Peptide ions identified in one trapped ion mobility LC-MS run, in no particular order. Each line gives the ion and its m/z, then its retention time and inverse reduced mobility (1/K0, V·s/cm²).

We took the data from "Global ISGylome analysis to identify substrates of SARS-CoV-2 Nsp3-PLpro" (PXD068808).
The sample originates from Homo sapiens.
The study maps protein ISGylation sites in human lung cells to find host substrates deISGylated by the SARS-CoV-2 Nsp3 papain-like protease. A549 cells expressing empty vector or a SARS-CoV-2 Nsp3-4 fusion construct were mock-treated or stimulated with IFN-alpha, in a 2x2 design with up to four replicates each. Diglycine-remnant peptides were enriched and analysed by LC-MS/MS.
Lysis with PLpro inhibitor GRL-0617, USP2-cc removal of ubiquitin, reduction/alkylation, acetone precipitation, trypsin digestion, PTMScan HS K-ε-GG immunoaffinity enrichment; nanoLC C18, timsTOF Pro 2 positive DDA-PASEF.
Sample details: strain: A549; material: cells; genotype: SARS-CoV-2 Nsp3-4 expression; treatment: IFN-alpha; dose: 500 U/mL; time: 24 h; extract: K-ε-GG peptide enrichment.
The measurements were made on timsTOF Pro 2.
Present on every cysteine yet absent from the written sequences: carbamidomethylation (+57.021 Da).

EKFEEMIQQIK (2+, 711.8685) RT 34.8 min; 1/K0 = 0.967
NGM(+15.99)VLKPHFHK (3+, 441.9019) RT 17.8 min; 1/K0 = 0.757
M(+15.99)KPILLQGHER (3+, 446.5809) RT 20.8 min; 1/K0 = 0.760
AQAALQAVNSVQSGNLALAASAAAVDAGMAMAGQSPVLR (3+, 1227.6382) RT 56.0 min; 1/K0 = 1.219
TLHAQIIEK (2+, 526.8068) RT 22.6 min; 1/K0 = 0.875
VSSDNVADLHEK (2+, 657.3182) RT 20.4 min; 1/K0 = 0.928
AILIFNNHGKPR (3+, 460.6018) RT 27.0 min; 1/K0 = 0.768
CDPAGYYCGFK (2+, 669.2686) RT 30.6 min; 1/K0 = 0.903
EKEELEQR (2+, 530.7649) RT 15.0 min; 1/K0 = 0.832
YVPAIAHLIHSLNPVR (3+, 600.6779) RT 42.6 min; 1/K0 = 0.857
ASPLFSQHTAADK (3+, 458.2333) RT 23.9 min; 1/K0 = 0.727
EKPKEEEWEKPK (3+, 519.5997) RT 16.6 min; 1/K0 = 0.769
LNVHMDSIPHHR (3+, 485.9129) RT 23.2 min; 1/K0 = 0.759
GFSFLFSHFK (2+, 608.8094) RT 43.1 min; 1/K0 = 0.913
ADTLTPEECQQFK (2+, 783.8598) RT 27.6 min; 1/K0 = 0.999
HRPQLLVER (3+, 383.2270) RT 21.3 min; 1/K0 = 0.748
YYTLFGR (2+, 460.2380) RT 36.1 min; 1/K0 = 0.788
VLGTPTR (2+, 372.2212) RT 19.4 min; 1/K0 = 0.711
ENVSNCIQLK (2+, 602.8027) RT 27.1 min; 1/K0 = 0.892
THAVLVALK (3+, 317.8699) RT 26.8 min; 1/K0 = 0.708
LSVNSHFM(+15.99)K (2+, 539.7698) RT 22.2 min; 1/K0 = 0.846
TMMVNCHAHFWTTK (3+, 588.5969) RT 29.4 min; 1/K0 = 0.795
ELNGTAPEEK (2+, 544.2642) RT 17.8 min; 1/K0 = 0.822
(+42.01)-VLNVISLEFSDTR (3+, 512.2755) RT 29.5 min; 1/K0 = 0.773
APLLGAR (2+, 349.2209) RT 24.3 min; 1/K0 = 0.712
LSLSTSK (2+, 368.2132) RT 21.6 min; 1/K0 = 0.705
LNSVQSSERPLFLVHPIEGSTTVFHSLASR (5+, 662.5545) RT 40.7 min; 1/K0 = 0.912
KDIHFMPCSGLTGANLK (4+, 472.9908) RT 32.0 min; 1/K0 = 0.783
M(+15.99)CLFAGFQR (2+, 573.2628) RT 36.1 min; 1/K0 = 0.854
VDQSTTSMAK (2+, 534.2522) RT 16.5 min; 1/K0 = 0.824
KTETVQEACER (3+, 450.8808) RT 15.4 min; 1/K0 = 0.720
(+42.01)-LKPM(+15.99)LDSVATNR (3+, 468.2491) RT 39.1 min; 1/K0 = 0.763